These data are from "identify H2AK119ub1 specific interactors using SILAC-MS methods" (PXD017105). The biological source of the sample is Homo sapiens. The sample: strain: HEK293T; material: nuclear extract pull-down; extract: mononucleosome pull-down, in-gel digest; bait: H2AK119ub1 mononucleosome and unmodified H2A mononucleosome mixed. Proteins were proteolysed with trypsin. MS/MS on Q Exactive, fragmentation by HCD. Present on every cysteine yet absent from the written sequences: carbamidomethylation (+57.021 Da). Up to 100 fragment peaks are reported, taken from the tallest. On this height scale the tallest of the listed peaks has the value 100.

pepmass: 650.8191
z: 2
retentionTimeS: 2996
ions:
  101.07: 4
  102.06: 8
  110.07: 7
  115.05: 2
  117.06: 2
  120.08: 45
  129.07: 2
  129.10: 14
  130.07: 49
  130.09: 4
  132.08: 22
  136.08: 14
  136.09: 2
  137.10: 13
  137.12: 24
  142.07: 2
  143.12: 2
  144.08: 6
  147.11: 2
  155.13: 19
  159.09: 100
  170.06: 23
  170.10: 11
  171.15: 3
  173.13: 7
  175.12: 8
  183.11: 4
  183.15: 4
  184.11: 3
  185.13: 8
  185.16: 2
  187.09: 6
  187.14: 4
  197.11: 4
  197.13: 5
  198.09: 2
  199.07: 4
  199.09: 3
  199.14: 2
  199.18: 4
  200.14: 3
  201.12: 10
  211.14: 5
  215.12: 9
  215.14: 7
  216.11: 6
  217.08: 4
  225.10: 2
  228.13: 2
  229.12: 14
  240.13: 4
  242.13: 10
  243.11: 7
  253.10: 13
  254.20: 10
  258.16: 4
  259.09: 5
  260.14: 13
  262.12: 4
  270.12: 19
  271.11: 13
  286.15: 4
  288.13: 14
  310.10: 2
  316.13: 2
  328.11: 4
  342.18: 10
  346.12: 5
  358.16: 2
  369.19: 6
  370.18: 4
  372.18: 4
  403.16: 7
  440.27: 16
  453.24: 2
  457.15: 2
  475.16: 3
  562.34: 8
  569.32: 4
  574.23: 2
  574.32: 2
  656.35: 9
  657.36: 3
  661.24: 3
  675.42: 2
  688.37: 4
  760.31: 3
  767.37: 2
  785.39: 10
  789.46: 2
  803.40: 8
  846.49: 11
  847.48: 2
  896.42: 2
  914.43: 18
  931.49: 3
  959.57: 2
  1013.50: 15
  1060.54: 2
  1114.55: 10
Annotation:
- 159.09: Imm-W
- 137.12: y1-H2O+
- 155.13: y1+
- 270.12: b2-H2O+
- 914.43: y7+
- 440.27: y3+
- 1013.50: y8+
- 288.13: b2+
- 260.14: a2+
- 254.20: y2+
- 1114.55: y9+
- 785.39: y6+
- 656.35: y5+
- 102.06: Imm-E
- 403.16: int SEW
- 369.19: b3-H2O+
- 346.12: int EES
- 328.11: int EES-H2O
- 569.32: y4+
- 475.16: int EESE
- 896.42: y7-H2O+
- 767.37: y6-H2O+
- 358.16: int VEE
Possible peptides:
  WTVEESEWVK[+8.0142] [0.99]
Modified residues: a heavy SILAC label on K10 | Precursor error: +0.8 ppm | Backbone bonds with an ion: 9 of 9 | Species: Homo sapiens | Stretches of unproven order: none